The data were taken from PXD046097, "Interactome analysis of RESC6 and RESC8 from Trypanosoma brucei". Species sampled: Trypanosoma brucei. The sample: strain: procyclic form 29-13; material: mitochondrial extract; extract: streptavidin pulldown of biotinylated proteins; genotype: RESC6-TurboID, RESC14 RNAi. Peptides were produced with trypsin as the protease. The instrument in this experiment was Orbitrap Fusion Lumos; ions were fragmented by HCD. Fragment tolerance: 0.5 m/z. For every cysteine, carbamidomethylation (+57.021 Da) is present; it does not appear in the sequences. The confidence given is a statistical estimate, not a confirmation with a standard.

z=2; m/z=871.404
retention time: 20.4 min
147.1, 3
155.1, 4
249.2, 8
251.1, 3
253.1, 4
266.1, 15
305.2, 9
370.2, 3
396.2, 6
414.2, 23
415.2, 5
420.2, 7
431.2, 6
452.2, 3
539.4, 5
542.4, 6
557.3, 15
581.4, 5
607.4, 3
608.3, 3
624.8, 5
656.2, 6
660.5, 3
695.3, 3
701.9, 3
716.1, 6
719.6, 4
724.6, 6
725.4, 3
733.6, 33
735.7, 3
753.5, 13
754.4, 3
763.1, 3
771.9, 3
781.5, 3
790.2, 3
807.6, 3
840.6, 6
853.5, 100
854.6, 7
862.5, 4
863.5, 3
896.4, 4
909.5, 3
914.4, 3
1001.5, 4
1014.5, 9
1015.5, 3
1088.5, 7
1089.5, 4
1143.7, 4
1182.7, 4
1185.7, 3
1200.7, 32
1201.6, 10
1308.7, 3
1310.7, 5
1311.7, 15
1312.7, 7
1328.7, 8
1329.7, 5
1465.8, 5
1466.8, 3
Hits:
- YIHQGESSSPVHDSAK (strong)
Elemental formula: C74H112N22O27
Cleavages seen: 11 of 15
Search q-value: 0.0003
Protein match: IF rod domain-containing protein (Tb11.52.0008, Q382P4)
Protein positions: 470-485
Protein's organism: Trypanosoma brucei
Order taken from the database: Y1-I2, P10-V11, S14-A15
Ions assigned: 147.1 = y1 | 249.2 = a2 | 305.2 = y3 | 396.2 = b3-H2O | 414.2 = b3 | 415.2 = b3 isotope | 420.2 = y4 | 542.4 = b4 | 557.3 = y5 | 581.4 = b5-H2O | 733.6 = y14 2+ | 753.5 = y7 | 754.4 = y7 isotope | 840.6 = y8 | 862.5 = p-H2O 2+ | 909.5 = y9-H2O | 1014.5 = y10 | 1015.5 = y10 isotope | 1143.7 = y11 | 1182.7 = y12-H2O | 1185.7 = b11 | 1200.7 = y12 | 1201.6 = y12 isotope | 1310.7 = y13-H2O | 1311.7 = y13-NH3 | 1312.7 = y13-NH3 isotope | 1328.7 = y13 | 1329.7 = y13 isotope | 1465.8 = y14 | 1466.8 = y14 isotope